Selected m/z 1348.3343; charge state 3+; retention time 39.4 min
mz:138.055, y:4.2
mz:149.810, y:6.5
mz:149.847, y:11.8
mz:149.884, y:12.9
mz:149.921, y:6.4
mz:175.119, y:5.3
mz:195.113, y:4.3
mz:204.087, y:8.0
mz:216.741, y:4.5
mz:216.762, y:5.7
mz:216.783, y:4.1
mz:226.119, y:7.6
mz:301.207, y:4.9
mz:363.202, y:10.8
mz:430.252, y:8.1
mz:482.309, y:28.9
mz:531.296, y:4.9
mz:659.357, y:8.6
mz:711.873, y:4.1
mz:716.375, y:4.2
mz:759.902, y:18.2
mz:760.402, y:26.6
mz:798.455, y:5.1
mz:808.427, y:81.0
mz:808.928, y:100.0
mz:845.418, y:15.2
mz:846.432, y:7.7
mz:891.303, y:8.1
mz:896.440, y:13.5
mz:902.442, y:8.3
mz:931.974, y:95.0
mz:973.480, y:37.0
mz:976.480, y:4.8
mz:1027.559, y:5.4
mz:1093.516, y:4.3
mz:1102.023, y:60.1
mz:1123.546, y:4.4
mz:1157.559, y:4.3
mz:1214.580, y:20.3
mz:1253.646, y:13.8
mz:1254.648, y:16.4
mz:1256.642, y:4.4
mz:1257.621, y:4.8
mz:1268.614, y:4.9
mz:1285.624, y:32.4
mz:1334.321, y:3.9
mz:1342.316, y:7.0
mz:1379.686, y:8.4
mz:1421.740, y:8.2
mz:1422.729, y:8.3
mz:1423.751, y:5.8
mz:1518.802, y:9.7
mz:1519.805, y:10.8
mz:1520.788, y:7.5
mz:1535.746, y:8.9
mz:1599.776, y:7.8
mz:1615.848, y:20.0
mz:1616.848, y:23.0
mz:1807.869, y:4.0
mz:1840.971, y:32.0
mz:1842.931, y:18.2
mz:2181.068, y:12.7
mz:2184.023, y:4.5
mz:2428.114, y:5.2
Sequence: [TMT6plex]-AETGAGEGAPSQPPTVEVASDPQPPPAPEASASASAPPLR with a sodium ion in place of a proton (+21.982 Da) (unlocalised) (confidence 40%) or anything else (confidence 60%)
Precursor neutral mass: 4041.981 Da
Peak labels:
ion	m/z
y1 +R	175.119
y4 +PPL	482.309
y8	798.455
y11 +ASA	1027.559
y13 +PE	1253.646
y15 +PA	1421.740
y16 +P	1518.802
y16 2+	759.902
y17 +P	1615.848
y17 2+	808.427
y19 +PQ	1840.971
y28 2+	1379.686
y31 2+ +PSQ	1535.746
y33 2+ +GA	1599.776
b1 +[TMT6plex]-A	301.207
b2 +E	430.252
b3 +T	531.296
b5 +GA	659.357
b6 +G	716.375
b7 +E	845.418
b8 +G	902.442
b9 +A	973.480
b11 +PS	1157.559
b12 +Q	1285.624
b23	2428.114
b12-NH3	1268.614
a12	1257.621
prec-H2O 3+	1342.316
internal-PP	195.113
internal-QP	226.119
internal-PPPA	363.202
y16 2+ isotope	760.402
y17 2+ isotope	808.928
y13 isotope	1254.648
y16 isotope	1519.805
y17 isotope	1616.848

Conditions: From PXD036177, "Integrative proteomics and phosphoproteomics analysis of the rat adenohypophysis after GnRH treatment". Source organism: Rattus norvegicus. Sample conditions: material: adenohypophysis; multiplexed conditions: negative control and GnRH (gonadorelin) treated. Proteolytic enzyme: trypsin. Peptides were fragmented with HCD and the spectra were recorded on Q Exactive HF.